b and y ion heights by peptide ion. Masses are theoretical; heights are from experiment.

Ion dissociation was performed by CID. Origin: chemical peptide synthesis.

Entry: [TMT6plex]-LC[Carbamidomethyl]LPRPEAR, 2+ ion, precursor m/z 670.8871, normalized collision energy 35
246.156   54 y2
343.254   12 b1
435.265   12 b5(2+)
472.251   19 y4
499.764   8 y8(2+)
503.285   15 b2
548.313   19 b7(2+)
583.831   15 b8(2+)
616.369   62 b3
725.405   15 y6
838.489   8 y7
869.523   23 b5
998.520   4 y8
1095.618   100 b7
1166.655   19 b8

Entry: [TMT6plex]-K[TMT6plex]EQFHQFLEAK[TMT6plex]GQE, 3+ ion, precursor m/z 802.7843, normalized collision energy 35
358.739   6 b2(2+)
422.768   10 b3(2+)
496.302   12 b4(2+)
502.285   1 y7(2+)
564.832   50 b5(2+)
587.428   12 b1
628.861   100 b6(2+)
690.398   24 y4
702.395   73 b7(2+)
708.378   15 y10(2+)
716.471   21 b2
758.937   60 b8(2+)
761.435   40 y5
781.912   15 y11(2+)
823.459   44 b9(2+)
844.529   6 b3
845.941   6 y12(2+)
858.977   27 b10(2+)
890.478   33 y6
991.598   13 b4
1003.562   34 y7
1037.606   4 b11(2+)
1066.117   11 b12(2+)
1128.657   13 b5
1130.146   6 b13(2+)
1150.631   37 y8
1256.715   1 b6
1278.689   11 y9
1415.748   2 y10

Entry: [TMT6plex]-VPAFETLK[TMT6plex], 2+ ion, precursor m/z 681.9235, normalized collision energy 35
329.239   40 b1
376.276   7 y1
489.360   4 y2
497.328   2 b3
517.808   8 y7(2+)
590.407   9 y3
644.397   2 b4
719.450   5 y4
773.440   5 b5
866.518   5 y5
874.487   2 b6
937.556   2 y6
987.571   3 b7
1034.608   100 y7

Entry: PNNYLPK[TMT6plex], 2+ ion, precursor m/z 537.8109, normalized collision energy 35
212.103   3 b2
326.146   6 b3
375.242   1 y4(2+)
376.276   10 y1
432.263   1 y5(2+)
473.328   100 y2
489.209   17 b4
586.413   27 y3
602.293   29 b5
699.346   2 b6
749.476   7 y4
863.519   6 y5

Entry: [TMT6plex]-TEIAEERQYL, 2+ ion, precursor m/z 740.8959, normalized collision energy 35
295.165   4 y2
331.218   10 b1
460.260   44 b2
529.788   50 b7(2+)
573.345   34 b3
575.791   3 y9(2+)
579.325   41 y4
593.817   28 b8(2+)
644.382   40 b4
675.349   37 b9(2+)
708.367   100 y5
773.424   100 b5
837.410   10 y6
902.467   43 b6
908.447   28 y7
1021.531   35 y8
1058.568   6 b7
1150.574   17 y9
1186.627   2 b8

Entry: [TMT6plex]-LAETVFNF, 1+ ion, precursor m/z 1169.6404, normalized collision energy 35
343.254   10 b1
414.291   23 b2
543.334   54 b3
627.314   20 y5
644.382   73 b4
743.450   100 b5
756.356   1 y6
827.393   1 y7
890.518   61 b6
1004.561   36 b7

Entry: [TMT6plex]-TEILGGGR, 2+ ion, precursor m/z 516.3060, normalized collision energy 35
173.595   5 y4(2+)
175.119   29 y1
232.140   2 y2
289.162   5 y3
331.218   20 b1
346.183   24 y4
459.267   36 y5
460.260   95 b2
572.352   84 y6
573.345   100 b3
686.429   94 b4
701.394   43 y7
743.450   41 b5
800.472   37 b6
857.493   66 b7

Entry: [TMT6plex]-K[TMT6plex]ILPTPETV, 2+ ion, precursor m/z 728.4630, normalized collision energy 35
219.134   1 y2
445.229   38 y4
455.828   3 b4(2+)
506.352   44 b5(2+)
546.277   3 y5
587.428   13 b1
619.400   96 b7(2+)
643.330   35 y6
669.924   100 b8(2+)
700.512   17 b2
756.414   7 y7
813.596   83 b3
869.498   2 y8
910.649   1 b4
1011.697   73 b5
1237.792   4 b7

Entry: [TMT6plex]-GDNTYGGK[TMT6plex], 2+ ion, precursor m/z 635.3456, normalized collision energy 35
287.192   8 b1
376.276   17 y1
377.718   12 y5(2+)
402.219   100 b2
433.297   11 y2
434.740   4 y6(2+)
490.319   41 y3
492.253   2 y7(2+)
516.262   19 b3
617.309   100 b4
653.382   28 y4
754.430   22 y5
780.373   15 b5
837.394   7 b6
868.473   95 y6
894.415   8 b7
983.500   9 y7